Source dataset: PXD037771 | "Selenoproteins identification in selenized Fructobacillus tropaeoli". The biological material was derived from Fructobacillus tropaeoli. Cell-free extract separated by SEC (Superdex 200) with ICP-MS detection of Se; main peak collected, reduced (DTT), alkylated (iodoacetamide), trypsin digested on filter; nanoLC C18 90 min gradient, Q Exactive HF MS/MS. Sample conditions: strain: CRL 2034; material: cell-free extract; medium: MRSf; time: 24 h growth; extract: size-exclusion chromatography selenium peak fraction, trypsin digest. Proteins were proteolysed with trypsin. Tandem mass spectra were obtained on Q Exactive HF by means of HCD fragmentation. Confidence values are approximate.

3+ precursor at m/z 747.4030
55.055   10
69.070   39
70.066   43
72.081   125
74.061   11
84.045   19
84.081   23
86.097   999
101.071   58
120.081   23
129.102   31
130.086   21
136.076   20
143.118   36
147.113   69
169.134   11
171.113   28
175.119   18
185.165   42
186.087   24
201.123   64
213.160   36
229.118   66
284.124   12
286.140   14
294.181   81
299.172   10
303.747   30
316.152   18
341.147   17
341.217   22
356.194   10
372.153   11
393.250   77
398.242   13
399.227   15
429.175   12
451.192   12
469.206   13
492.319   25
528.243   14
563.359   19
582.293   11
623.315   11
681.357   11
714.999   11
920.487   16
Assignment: VLQGPGEGAGILDIGDGQAVVFK
Confidence: very likely, 90%
Modified residues: none
Elemental formula: C100H162N26O32
Calculated mass: 2239.1848 Da
Matched intensity: 91%
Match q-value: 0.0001
Taxon: Fructobacillus tropaeoli
Observed mass: 2239.187 Da
Residues whose order the peaks leave open: V1-L2, P5-E7, G8-I14, G15-Q18
Fragment annotation:
* 70.066 = imm(P)
* 72.081 = imm(V)
* 74.061 = y1++
* 84.045 = imm(E-H2O)
* 84.081 = imm(K-NH3)
* 86.097 = imm(L/I)
* 101.071 = imm(Q)
* 120.081 = imm(F)
* 129.102 = y1-H2O
* 130.086 = y1-NH3
* 143.118 = int(GI-CO)
* 147.113 = y1
* 171.113 = int(GI)
* 185.165 = a2
* 186.087 = int(QG)
* 201.123 = int(LD-CO)
* 213.160 = b2
* 229.118 = int(LD)
* 284.124 = int(PGE)
* 286.140 = int(DIG)
* 294.181 = y2
* 299.172 = int(LQG)
* 341.147 = int(GPGE)
* 341.217 = b3
* 356.194 = int(GQAV)
* 372.153 = int(DGQA)
* 393.250 = y3
* 398.242 = b4
* 399.227 = int(GILD)
* 469.206 = int(PGEGAG)
* 492.319 = y4
* 563.359 = y5
* 681.357 = b7
* 920.487 = y9